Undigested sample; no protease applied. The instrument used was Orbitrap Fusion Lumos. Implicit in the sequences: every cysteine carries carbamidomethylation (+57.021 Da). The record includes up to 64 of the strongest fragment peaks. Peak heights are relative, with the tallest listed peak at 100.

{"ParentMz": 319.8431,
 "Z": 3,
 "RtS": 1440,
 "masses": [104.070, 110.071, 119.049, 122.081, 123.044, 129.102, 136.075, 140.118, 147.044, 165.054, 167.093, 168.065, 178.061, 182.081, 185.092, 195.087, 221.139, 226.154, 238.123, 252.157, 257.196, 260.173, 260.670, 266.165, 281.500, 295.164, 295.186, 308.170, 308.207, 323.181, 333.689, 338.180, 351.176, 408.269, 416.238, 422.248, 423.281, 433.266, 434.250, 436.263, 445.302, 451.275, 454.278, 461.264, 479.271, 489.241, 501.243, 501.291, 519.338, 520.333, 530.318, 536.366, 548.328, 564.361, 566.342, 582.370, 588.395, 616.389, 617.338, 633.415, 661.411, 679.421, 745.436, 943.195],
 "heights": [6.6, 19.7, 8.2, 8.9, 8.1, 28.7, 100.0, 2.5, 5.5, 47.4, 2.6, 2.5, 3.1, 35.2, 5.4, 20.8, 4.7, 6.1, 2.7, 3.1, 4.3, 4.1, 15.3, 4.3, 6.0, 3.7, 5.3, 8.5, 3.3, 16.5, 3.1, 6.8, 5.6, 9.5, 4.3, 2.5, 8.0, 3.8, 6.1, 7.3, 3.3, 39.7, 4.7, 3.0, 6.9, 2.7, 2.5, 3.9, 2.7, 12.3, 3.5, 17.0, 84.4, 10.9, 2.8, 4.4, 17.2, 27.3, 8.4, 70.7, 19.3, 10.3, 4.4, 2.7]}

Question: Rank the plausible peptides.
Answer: DPKKGHIY
Estimated confidence: 99%
Other candidates: n/a

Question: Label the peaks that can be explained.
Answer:
* 136.075 = imm(Y)
* 548.328 = PKKGH internal
* 451.275 = KKGH internal
* 182.081 = y(1)+
* 110.071 = imm(H)
* 661.411 = PKKGHI internal
* 323.181 = KGH internal
* 308.170 = GHI internal
* 617.338 = y(5)+
* 436.263 = KGHI internal
* 281.500 = y(7)+++
* 185.092 = a(2)+
* 745.436 = y(6)+
* 295.164 = y(2)+
* 489.241 = y(4)+